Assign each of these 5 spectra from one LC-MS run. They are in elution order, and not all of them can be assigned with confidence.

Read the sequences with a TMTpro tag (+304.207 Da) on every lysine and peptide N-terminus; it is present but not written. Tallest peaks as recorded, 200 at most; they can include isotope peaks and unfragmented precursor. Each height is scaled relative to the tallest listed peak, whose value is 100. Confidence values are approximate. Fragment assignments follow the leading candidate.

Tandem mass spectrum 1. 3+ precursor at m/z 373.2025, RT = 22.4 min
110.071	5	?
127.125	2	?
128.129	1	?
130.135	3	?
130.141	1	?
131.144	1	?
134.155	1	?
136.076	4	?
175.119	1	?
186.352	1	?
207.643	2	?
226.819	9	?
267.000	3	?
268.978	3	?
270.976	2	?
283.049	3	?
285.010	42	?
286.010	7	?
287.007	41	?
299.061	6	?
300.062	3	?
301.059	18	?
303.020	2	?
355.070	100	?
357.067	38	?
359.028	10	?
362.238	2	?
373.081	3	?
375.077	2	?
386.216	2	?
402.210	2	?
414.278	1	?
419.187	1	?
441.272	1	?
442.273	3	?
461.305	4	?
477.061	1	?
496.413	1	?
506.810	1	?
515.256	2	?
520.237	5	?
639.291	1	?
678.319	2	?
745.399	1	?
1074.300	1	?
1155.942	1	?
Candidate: unassigned

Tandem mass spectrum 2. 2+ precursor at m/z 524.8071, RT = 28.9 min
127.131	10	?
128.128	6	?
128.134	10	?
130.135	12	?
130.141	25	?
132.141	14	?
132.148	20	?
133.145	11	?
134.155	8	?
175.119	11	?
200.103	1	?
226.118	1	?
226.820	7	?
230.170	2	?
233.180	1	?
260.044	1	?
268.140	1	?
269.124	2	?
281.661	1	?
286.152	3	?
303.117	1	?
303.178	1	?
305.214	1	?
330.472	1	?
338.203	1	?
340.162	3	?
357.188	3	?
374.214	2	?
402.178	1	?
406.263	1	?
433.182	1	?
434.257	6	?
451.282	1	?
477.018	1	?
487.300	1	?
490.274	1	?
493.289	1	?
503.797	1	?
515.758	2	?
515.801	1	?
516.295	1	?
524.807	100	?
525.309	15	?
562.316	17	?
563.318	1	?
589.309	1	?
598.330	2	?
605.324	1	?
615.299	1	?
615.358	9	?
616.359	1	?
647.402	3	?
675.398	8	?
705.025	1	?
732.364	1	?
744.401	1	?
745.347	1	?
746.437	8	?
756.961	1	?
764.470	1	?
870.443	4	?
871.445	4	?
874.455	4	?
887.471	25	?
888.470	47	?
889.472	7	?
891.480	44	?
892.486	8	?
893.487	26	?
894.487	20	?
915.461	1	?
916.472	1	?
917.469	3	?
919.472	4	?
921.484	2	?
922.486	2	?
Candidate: no reliable match

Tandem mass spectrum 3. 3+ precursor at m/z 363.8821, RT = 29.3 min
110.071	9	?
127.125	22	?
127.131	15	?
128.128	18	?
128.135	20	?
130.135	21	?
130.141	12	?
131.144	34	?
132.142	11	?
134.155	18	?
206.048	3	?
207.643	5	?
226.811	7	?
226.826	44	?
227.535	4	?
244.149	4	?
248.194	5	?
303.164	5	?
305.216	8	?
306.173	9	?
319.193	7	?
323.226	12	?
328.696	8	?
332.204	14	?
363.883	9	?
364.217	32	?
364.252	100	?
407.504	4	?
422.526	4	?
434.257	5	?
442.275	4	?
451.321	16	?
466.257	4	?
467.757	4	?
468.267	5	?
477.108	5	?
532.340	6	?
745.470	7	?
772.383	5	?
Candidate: unidentified

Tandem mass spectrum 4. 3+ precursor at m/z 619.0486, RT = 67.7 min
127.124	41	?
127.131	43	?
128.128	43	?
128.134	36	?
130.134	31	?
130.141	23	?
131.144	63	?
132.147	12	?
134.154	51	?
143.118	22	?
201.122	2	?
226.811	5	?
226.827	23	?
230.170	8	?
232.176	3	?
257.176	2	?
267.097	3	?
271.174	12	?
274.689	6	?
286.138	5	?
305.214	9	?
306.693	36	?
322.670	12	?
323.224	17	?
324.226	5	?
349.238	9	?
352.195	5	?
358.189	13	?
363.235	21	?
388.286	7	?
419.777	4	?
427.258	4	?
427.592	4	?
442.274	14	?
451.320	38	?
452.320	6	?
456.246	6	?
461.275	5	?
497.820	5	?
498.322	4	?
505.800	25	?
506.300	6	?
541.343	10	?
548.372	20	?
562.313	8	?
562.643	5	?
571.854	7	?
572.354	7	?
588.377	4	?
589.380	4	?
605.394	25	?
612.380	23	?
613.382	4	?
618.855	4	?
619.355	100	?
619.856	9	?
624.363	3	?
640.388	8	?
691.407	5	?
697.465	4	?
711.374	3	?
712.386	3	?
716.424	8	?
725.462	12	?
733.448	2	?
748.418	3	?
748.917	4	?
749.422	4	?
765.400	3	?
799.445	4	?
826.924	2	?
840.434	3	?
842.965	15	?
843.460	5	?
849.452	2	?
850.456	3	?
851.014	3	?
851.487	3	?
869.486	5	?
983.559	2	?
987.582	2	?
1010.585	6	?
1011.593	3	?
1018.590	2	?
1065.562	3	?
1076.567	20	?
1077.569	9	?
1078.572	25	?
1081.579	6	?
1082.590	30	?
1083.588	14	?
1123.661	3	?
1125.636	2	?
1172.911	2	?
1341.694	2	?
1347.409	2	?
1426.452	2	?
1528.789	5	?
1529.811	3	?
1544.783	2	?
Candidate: unidentified

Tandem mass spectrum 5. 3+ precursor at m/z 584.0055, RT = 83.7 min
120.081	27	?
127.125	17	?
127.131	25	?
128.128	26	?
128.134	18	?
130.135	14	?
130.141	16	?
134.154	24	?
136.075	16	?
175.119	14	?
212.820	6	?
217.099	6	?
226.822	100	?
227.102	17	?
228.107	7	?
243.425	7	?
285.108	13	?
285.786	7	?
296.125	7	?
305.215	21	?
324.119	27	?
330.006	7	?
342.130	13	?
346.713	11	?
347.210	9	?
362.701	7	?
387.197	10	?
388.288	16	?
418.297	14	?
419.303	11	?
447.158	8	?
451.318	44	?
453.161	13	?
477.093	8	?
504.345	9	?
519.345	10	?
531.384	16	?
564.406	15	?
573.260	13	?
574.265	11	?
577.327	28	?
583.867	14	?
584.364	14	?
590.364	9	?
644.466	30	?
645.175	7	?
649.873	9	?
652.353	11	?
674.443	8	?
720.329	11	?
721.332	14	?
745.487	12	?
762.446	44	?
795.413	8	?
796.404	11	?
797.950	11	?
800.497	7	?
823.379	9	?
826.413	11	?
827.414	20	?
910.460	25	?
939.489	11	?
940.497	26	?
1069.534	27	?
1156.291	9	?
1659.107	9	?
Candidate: no reliable match

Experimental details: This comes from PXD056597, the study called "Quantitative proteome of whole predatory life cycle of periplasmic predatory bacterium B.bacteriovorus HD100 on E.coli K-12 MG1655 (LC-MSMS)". The sample is from Bdellovibrio bacteriovorus HD100. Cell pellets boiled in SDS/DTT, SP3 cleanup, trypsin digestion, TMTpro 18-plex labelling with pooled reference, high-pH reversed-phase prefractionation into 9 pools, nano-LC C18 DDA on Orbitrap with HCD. The sample: strain: HD100 and K-12 MG1655; material: cell pellet; genotype: wild type; medium: Ca/HEPES buffer. Digestion enzyme: trypsin. Instrument for these spectra: Orbitrap Fusion Lumos.